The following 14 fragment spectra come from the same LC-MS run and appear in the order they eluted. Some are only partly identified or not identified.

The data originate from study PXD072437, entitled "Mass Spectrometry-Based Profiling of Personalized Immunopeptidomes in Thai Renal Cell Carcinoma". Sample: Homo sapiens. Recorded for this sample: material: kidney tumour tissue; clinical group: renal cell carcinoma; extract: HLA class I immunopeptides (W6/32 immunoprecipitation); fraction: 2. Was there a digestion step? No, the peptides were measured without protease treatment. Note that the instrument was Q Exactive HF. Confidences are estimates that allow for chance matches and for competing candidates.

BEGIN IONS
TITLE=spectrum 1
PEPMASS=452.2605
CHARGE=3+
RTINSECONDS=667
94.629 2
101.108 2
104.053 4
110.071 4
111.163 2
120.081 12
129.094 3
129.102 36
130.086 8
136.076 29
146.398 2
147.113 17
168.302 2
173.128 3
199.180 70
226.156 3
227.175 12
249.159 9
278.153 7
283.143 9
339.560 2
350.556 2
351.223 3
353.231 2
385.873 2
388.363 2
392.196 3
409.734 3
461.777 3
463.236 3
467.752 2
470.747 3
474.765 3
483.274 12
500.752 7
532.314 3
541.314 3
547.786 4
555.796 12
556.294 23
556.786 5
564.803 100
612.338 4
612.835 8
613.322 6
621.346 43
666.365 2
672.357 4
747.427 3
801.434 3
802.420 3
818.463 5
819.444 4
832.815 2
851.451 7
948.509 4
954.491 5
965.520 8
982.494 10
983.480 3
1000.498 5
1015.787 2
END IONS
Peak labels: 147.113 y1 +K | 278.153 y2 +M | 392.196 y3 +N | 463.236 y4 +A | 747.427 y6 +RK | 818.463 y7 +A | 409.734 y7++ | 965.520 y8 +F | 483.274 y8++ | 564.803 y9++ +Y | 621.346 y10++ +I | 227.175 b2 +II | 129.102 y1-H2O | 130.086 y1-NH3 | 801.434 y7-NH3 | 948.509 y8-NH3 | 474.765 y8-NH3++ | 556.294 y9-NH3++ | 612.835 y10-NH3++ | 199.180 a2 | 101.108 Imm-K | 104.053 Imm-M | 120.081 Imm-F | 136.076 Imm-Y
Sequence: IIYFARKANMK
Probability correct: 0.99
Competing matches: -
Modifications: none
Bonds covered: 9 of 10
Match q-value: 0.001
From protein: Vascular cell adhesion protein 1 (VCAM1, P19320)
Precursor neutral mass: 1353.760 Da
Order taken from the database: R6-K7

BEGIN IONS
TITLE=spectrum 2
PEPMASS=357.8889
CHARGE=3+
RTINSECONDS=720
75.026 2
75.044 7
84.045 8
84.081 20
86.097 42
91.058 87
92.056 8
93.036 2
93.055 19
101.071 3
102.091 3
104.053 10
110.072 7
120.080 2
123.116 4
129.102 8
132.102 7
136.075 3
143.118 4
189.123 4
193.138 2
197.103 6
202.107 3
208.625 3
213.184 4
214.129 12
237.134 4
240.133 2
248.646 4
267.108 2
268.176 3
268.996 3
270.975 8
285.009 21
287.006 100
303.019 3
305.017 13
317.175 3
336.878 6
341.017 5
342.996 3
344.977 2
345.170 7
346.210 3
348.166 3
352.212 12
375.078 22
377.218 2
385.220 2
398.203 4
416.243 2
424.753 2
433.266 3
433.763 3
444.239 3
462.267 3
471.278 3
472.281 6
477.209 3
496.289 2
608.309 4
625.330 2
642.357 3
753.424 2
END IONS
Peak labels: 132.102 y1 +I | 189.123 y2 +G | 472.281 y8++ | 642.357 b5 | 385.220 y7-H2O++ | 268.176 b2-NH3 | 496.289 b4-NH3 | 248.646 b4-NH3++ | 625.330 b5-NH3 | 753.424 b6-NH3 | 377.218 b6-NH3++ | 433.266 b7-H2O++ | 433.763 b7-NH3++ | 462.267 b8-NH3++ | 352.212 precursor-NH3+++ | 84.045 Imm-E-H2O | 84.081 Imm-K-NH3 | 86.097 Imm-L/I
Sequence: KRLDEKLGI
Probability correct: 0.98
Competing matches: -
Modifications: none
Bonds covered: 4 of 8
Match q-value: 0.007
From protein: Protein PRRC2C (PRRC2C, Q9Y520)
Precursor neutral mass: 1070.645 Da
Order taken from the database: R2-E5, K6-L7

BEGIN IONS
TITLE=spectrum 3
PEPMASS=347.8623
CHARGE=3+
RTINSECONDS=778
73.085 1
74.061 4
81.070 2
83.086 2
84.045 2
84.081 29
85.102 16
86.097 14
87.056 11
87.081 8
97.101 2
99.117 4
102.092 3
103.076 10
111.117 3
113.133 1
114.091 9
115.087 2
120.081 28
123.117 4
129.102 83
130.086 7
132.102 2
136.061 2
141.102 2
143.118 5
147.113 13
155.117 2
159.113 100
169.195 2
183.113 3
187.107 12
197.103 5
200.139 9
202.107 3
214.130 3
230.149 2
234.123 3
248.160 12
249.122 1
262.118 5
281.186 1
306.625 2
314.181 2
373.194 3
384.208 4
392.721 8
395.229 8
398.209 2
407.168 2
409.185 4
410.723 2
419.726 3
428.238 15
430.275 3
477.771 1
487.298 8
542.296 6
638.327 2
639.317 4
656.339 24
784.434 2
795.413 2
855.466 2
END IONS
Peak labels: 147.113 y1 +K | 74.061 y1++ | 248.160 y2 +T | 395.229 y3 +F | 542.296 y4 +F | 656.339 y5 +N | 784.434 y6 +K | 392.721 y6++ | 855.466 y7 +A | 428.238 y7++ | 477.771 y8++ +V | 187.107 b2 +SV | 129.102 y1-H2O | 130.086 y1-NH3 | 638.327 y5-H2O | 639.317 y5-NH3 | 384.208 y6-NH3++ | 419.726 y7-NH3++ | 159.113 a2 | 230.149 a3 | 200.139 int. AK | 234.123 int. NF-CO | 249.122 int. FT | 262.118 int. NF | 314.181 int. AKN | 409.185 int. NFF | 84.081 Imm-K-NH3 | 87.056 Imm-N | 120.081 Imm-F
Sequence: SVAKNFFTK
Probability correct: 0.99
Competing matches: -
Modifications: none
Bonds covered: 8 of 8
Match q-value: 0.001
From protein: RalBP1-associated Eps domain-containing protein 2 (REPS2, Q8NFH8)
Precursor neutral mass: 1040.565 Da
Order taken from the database: none

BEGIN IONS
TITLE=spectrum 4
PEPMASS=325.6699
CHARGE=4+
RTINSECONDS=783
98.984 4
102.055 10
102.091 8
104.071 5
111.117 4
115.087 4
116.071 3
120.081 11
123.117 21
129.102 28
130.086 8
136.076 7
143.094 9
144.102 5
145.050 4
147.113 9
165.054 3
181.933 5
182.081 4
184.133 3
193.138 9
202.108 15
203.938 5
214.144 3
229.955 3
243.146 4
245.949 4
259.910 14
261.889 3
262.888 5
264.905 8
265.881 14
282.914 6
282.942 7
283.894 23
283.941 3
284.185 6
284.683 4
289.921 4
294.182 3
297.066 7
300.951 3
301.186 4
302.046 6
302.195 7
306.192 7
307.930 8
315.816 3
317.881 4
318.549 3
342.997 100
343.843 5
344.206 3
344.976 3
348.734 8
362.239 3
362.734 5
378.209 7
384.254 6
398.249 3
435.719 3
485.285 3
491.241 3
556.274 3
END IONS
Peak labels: 147.113 y1 +K | 294.182 y2 +F | 556.274 y4 +DF | 378.209 y6++ +AK | 435.719 y7++ +D | 301.186 b3 +KTA | 129.102 y1-H2O | 130.086 y1-NH3 | 491.241 y8-H2O++ | 102.055 Imm-E | 120.081 Imm-F
Sequence: KTAEDAKDFFK
Probability correct: 0.90
Competing matches: -
Modifications: none
Bonds covered: 6 of 10
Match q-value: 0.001
From protein: Prefoldin subunit 5 (PFDN5, Q99471)
Precursor neutral mass: 1298.650 Da
Order taken from the database: K1-A3, A6-K7, D8-F9

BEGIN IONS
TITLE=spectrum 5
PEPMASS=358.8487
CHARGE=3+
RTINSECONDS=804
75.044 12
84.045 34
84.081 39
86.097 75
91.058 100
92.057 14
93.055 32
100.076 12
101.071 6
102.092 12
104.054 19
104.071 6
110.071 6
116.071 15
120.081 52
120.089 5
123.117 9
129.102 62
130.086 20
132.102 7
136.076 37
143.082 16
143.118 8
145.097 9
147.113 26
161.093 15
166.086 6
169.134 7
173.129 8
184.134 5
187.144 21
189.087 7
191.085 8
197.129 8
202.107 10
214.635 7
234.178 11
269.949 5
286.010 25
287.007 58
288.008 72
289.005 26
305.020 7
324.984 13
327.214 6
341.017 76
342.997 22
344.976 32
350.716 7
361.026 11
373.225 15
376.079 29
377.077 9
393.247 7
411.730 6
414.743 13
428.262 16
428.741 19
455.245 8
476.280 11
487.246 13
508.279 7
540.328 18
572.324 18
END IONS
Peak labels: 147.113 y1 +K | 393.247 y3 +FV | 197.129 y3++ | 487.246 y8++ | 189.087 b2 +TS | 129.102 y1-H2O | 130.086 y1-NH3 | 455.245 y8-CH4SO++ | 161.093 a2 | 84.081 Imm-K-NH3 | 104.054 Imm-M | 120.081 Imm-F
Sequence: TSMSKM[Oxidation]FVK
Probability correct: 0.50
Competing matches: TSM[Oxidation]SKMFVK 0.40
Localization is not certain.
From protein: Sarcoplasmic/endoplasmic reticulum calcium ATPase 2 (ATP2A2, P16615)
Precursor neutral mass: 1073.524 Da

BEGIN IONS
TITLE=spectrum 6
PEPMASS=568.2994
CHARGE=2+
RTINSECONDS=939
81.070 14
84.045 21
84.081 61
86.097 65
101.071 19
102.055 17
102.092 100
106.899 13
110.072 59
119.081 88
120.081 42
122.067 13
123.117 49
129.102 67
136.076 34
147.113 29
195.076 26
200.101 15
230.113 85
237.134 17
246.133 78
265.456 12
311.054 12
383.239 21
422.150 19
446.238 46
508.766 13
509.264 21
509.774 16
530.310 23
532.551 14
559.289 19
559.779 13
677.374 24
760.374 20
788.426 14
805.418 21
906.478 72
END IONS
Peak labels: 147.113 y1 +K | 383.239 y3 +HV | 530.310 y4 +F | 677.374 y5 +F | 906.478 y7 +TQ | 230.113 b2 +TQ | 129.102 y1-H2O | 508.766 y8-H2O++ | 509.264 y8-NH3++ | 559.289 precursor-H2O++ | 559.779 precursor-NH3++ | 84.045 Imm-Q-NH3 | 84.081 Imm-K-NH3 | 101.071 Imm-Q | 110.072 Imm-H | 120.081 Imm-F
Sequence: TQTQFFHVK
Probability correct: 0.99
Competing matches: -
Modifications: none
Bonds covered: 5 of 8
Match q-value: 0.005
Precursor neutral mass: 1134.584 Da
Order taken from the database: T1-Q2, T3-Q4, H7-V8

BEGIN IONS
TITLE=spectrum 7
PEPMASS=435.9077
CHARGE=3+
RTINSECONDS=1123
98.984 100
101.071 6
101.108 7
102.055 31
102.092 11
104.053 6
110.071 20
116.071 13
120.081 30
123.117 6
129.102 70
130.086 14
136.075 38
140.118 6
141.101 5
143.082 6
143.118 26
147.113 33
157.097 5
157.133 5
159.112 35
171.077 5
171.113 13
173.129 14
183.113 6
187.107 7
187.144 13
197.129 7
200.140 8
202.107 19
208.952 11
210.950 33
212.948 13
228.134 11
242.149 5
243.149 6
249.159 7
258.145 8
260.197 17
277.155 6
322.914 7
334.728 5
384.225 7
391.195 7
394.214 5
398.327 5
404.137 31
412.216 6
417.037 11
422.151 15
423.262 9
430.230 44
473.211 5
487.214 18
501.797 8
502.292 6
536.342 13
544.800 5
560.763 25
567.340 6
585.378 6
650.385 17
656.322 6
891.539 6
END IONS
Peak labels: 147.113 y1 +K | 260.197 y2 +L | 423.262 y3 +Y | 536.342 y4 +L | 650.385 y5 +N | 430.230 b4 | 656.322 b6 +PE | 129.102 y1-H2O | 130.086 y1-NH3 | 412.216 b4-H2O | 101.108 a1 | 391.195 int. NLY | 102.055 Imm-E | 136.075 Imm-Y
Sequence: KVSDPENLYLK
Probability correct: 0.99
Competing matches: -
Modifications: none
Bonds covered: 6 of 10
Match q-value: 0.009
From protein: Nuclear factor interleukin-3-regulated protein (NFIL3, Q16649)
Precursor neutral mass: 1304.701 Da
Order taken from the database: K1-D4, P5-E6

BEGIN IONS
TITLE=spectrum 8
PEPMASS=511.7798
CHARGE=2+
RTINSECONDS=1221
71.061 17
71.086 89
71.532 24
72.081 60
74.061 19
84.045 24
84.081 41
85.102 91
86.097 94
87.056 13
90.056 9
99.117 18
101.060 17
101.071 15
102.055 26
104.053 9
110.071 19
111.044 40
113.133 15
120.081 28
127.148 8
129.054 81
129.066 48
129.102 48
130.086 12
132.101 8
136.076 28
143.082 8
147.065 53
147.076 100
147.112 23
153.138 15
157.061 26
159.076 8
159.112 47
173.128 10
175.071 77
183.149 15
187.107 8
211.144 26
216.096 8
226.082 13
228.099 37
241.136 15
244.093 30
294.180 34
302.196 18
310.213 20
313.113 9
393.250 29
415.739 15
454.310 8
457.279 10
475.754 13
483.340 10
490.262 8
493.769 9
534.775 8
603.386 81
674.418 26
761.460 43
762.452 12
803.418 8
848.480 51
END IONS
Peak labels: 147.112 y1 +K | 294.180 y2 +F | 393.250 y3 +V | 603.386 y5 +PI | 302.196 y5++ | 674.418 y6 +A | 761.460 y7 +S | 848.480 y8 +S | 175.071 b2 +SS | 129.102 y1-H2O | 130.086 y1-NH3 | 415.739 y8-H2O++ | 157.061 b2-H2O | 244.093 b3-H2O | 147.076 a2 | 159.076 int. SA | 183.149 int. PI-CO | 211.144 int. PI | 310.213 int. PIV | 457.279 int. PIVF | 72.081 Imm-V | 84.081 Imm-K-NH3 | 86.097 Imm-L/I | 120.081 Imm-F
Sequence: SSSSAPIVFK
Probability correct: 0.99
Competing matches: -
Modifications: none
Bonds covered: 7 of 9
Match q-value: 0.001
From protein: Suppressor of cytokine signaling 6 (SOCS6, O14544)
Precursor neutral mass: 1021.545 Da
Order taken from the database: P6-I7

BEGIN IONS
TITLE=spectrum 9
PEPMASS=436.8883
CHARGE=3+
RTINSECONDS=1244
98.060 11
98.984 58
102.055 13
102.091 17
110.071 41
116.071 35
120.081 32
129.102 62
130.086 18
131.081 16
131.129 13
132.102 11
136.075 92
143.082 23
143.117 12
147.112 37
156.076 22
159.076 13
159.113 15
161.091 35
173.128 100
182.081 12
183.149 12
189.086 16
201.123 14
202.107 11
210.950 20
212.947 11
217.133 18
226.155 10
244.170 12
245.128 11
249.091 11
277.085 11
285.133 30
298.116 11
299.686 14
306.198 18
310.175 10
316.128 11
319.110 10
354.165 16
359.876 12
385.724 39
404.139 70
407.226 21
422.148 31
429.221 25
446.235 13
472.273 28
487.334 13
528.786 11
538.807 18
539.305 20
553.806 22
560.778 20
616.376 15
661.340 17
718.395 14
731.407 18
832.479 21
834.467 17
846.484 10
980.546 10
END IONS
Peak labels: 147.112 y1 +K | 487.334 y4 +ALR | 244.170 y4++ | 616.376 y5 +E | 731.407 y6 +D | 189.086 b2 +ST | 129.102 y1-H2O | 130.086 y1-NH3 | 299.686 y5-H2O++ | 161.091 a2 | 102.055 Imm-E
Sequence: STM[Oxidation]ELDEALRK
Probability correct: 0.90
Competing matches: -
Modifications: oxidation on M3
Bonds covered: 5 of 10
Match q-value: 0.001
From protein: IQ motif and SEC7 domain-containing protein 1 (IQSEC1, Q6DN90)
Precursor neutral mass: 1307.643 Da
Order taken from the database: S1-T2, M3-L5, A8-R10

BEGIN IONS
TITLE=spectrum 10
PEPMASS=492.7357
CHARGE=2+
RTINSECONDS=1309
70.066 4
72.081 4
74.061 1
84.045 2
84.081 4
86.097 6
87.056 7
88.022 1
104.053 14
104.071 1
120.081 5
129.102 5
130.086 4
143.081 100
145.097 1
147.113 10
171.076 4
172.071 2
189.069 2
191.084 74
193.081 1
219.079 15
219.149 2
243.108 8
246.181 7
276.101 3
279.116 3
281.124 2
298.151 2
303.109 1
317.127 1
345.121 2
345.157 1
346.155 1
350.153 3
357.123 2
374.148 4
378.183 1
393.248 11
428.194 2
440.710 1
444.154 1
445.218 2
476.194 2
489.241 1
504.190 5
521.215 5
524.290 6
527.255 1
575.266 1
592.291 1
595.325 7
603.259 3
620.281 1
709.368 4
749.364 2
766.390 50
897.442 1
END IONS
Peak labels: 147.113 y1 +K | 246.181 y2 +V | 393.248 y3 +F | 524.290 y4 +M | 595.325 y5 +A | 709.368 y6 +N | 766.390 y7 +G | 219.079 b2 +SM | 276.101 b3 +G | 129.102 y1-H2O | 130.086 y1-NH3 | 749.364 y7-NH3 | 440.710 y8-NH3++ | 444.154 b5-NH3 | 191.084 a2 | 172.071 int. GN | 189.069 int. MG | 243.108 int. GNA | 279.116 int. MF | 303.109 int. MGN | 317.127 int. NAM | 350.153 int. AMF | 374.148 int. MGNA | 378.183 int. MFV | 72.081 Imm-V | 84.081 Imm-K-NH3 | 87.056 Imm-N | 104.053 Imm-M | 120.081 Imm-F
Sequence: SMGNAMFVK
Probability correct: 0.99
Competing matches: -
Modifications: none
Bonds covered: 7 of 8
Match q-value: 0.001
From protein: Alpha-1-antichymotrypsin (SERPINA3, P01011)
Precursor neutral mass: 983.457 Da
Order taken from the database: S1-M2

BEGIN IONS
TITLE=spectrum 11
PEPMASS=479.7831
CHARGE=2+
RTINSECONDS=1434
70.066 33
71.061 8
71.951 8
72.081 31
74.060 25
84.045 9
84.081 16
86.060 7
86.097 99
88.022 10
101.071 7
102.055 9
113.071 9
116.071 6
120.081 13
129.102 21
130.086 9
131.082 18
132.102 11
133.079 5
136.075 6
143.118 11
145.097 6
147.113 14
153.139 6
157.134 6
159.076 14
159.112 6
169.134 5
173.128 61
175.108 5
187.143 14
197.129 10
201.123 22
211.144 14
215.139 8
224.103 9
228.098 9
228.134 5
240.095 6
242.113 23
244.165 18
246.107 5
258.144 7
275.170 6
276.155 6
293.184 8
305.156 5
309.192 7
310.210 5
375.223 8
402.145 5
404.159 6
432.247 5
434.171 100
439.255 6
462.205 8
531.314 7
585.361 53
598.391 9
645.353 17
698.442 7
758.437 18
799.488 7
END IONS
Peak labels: 147.113 y1 +K | 244.165 y2 +P | 432.247 y4 +ST | 531.314 y5 +V | 645.353 y6 +N | 758.437 y7 +L | 201.123 b2 +SL | 129.102 y1-H2O | 130.086 y1-NH3 | 173.128 a2 | 70.066 Imm-P | 72.081 Imm-V | 74.060 Imm-T | 84.081 Imm-K-NH3 | 86.097 Imm-L/I
Sequence: SLLNVSTPK
Probability correct: 0.99
Competing matches: -
Modifications: none
Bonds covered: 6 of 8
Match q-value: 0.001
From protein: ATPase family AAA domain-containing protein 5 (ATAD5, Q96QE3)
Precursor neutral mass: 957.552 Da
Order taken from the database: S1-L2, S6-T7

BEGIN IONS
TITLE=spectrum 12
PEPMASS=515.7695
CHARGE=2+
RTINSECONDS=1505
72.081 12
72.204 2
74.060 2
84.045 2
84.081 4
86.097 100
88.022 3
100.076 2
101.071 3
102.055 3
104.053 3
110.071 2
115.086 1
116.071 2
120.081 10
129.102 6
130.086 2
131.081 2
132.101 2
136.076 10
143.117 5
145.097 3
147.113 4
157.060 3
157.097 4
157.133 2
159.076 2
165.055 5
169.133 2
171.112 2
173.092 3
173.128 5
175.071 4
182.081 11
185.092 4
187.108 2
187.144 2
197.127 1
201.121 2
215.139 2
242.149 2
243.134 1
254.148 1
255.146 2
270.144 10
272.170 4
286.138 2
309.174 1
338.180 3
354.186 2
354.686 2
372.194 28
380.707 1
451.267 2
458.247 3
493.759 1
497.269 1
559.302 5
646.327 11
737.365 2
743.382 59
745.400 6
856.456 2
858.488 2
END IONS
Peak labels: 272.170 y2 +PR | 458.247 y3 +W | 559.302 y4 +T | 646.327 y5 +S | 743.382 y6 +P | 372.194 y6++ | 856.456 y7 +I | 175.071 b2 +SS | 255.146 y2-NH3 | 157.060 b2-H2O | 270.144 b3-H2O | 157.097 int. PS-CO | 173.128 int. SI-CO | 185.092 int. PS | 201.121 int. SI | 286.138 int. PST | 74.060 Imm-T | 86.097 Imm-L/I
Sequence: SSIPSTWPR
Probability correct: 0.99
Competing matches: -
Modifications: none
Bonds covered: 6 of 8
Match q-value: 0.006
From protein: 5'-3' exonuclease PLD3 (PLD3, Q8IV08)
Precursor neutral mass: 1029.524 Da
Order taken from the database: P8-R9

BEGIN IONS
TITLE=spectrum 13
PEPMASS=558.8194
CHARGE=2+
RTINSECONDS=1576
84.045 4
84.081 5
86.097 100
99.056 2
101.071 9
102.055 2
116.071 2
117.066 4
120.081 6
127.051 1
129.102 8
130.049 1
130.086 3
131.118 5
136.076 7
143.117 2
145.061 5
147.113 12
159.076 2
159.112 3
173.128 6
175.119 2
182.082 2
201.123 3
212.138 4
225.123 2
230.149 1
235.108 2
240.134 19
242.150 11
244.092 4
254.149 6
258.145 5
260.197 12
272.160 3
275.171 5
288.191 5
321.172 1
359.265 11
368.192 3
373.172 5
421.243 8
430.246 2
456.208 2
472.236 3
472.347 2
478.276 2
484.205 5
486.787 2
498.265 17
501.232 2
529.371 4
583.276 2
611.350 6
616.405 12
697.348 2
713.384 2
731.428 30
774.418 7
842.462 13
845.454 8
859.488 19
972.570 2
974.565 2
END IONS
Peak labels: 147.113 y1 +K | 260.197 y2 +L | 359.265 y3 +V | 472.347 y4 +I | 529.371 y5 +G | 616.405 y6 +S | 731.428 y7 +D | 859.488 y8 +Q | 430.246 y8++ | 972.570 y9 +L | 486.787 y9++ | 145.061 b2 +GS | 258.145 b3 +L | 501.232 b5 +QD | 129.102 y1-H2O | 130.086 y1-NH3 | 842.462 y8-NH3 | 421.243 y8-H2O++ | 478.276 y9-NH3++ | 127.051 b2-H2O | 240.134 b3-H2O | 368.192 b4-H2O | 484.205 b5-NH3 | 117.066 a2 | 230.149 a3 | 173.128 int. SL-CO | 201.123 int. SL | 242.150 int. LQ | 244.092 int. QD | 373.172 int. DSGI | 84.045 Imm-Q-NH3 | 84.081 Imm-K-NH3 | 86.097 Imm-L/I | 101.071 Imm-Q
Sequence: GSLQDSGIVLK
Probability correct: 0.99
Competing matches: -
Modifications: none
Bonds covered: 9 of 10
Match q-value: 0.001
From protein: Nesprin-1 (SYNE1, Q8NF91)
Precursor neutral mass: 1115.624 Da
Order taken from the database: G1-S2

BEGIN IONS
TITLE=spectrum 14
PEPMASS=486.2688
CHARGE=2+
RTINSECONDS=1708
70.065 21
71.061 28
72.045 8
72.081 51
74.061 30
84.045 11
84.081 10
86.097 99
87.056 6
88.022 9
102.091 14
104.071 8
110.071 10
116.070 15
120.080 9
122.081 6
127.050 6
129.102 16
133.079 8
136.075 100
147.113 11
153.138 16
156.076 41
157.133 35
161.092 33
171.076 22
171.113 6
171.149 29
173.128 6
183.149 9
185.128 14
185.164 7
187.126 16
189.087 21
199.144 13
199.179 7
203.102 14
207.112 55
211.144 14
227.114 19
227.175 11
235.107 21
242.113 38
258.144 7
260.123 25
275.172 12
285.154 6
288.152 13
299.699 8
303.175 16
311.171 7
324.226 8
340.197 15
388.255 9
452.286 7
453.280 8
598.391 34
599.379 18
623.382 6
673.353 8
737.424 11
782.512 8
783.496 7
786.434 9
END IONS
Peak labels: 156.076 y1 +H | 227.114 y2 +A | 340.197 y3 +L | 453.280 y4 +I | 623.382 y6 +GL | 737.424 y7 +N | 235.107 b2 +YA | 207.112 a2 | 285.154 int. NGL | 86.097 Imm-L/I | 87.056 Imm-N | 110.071 Imm-H | 136.075 Imm-Y
Sequence: YANGLILAH
Probability correct: 0.99
Competing matches: -
Modifications: none
Bonds covered: 6 of 8
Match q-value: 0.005
From protein: Cysteine-rich motor neuron 1 protein (CRIM1, Q9NZV1)
Precursor neutral mass: 970.523 Da
Order taken from the database: Y1-A2, G4-L5